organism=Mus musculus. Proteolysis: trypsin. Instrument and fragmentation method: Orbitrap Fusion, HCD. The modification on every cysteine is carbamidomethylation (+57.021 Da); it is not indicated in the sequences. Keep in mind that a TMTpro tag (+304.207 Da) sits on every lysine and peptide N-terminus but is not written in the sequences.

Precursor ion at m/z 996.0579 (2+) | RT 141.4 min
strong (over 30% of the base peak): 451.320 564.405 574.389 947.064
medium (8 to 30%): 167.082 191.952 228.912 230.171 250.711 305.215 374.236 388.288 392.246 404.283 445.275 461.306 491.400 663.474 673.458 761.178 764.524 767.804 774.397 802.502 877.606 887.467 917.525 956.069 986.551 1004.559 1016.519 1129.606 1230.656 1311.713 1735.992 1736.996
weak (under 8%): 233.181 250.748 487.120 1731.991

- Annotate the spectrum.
  451.32  y1 +K
564.41  y2 +L
663.47  y3 +V
764.52  y4 +T
877.61  y5 +L
445.28  b2-H3PO4
774.40  b5-H3PO4
1016.52  b7-H3PO4
1129.61  b8-H3PO4
1230.66  b9-H3PO4
947.06  prec-H3PO4++
305.22  tag ion

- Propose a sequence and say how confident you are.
  S[+79.9663]AAEELELTVLK (near certain)

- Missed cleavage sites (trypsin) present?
  None were missed.